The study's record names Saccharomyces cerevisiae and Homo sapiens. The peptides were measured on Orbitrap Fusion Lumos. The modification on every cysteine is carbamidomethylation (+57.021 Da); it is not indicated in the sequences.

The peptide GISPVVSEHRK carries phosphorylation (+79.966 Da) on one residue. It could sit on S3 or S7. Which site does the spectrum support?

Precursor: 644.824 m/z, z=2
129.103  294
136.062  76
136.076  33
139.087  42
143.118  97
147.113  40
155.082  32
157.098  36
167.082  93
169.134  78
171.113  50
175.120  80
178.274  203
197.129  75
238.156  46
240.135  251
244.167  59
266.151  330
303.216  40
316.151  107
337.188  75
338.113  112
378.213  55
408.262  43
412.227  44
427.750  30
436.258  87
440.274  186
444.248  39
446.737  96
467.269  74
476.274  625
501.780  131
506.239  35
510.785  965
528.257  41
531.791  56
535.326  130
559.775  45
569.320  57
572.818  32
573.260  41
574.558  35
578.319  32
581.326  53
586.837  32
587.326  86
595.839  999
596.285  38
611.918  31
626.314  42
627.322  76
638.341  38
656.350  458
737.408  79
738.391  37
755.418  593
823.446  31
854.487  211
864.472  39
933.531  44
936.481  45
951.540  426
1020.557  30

Site assignment: S3 (GIS[+79.9663]PVVSEHRK). Ion evidence (y8^2+ at 476.274, y5 at 656.350 and y6 at 755.418) fits S3, not S7.

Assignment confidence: firm
Annotated peaks: y1-18 129.103, a2 143.118, y1 147.113, int(PV-28) 169.134, b2 171.113, int(PV) 197.129, b3-98 240.135, y2 303.216, int(VSE) 316.151, b4-98 337.188, b3 338.113, y6^2+ 378.213, y7^2+ 427.750, b5-98 436.258, y3 440.274, y8-18^2+ 467.269, y8^2+ 476.274, y9-98^2+ 510.785, b6-98 535.326, y9^2+ 559.775, y4 569.320, precursor-98^2+ 595.839, y5-18 638.341, y5 656.350, y6-18 737.408, y6-17 738.391, y6 755.418, y7 854.487, y8-18 933.531, y8 951.540, y9-98 1020.557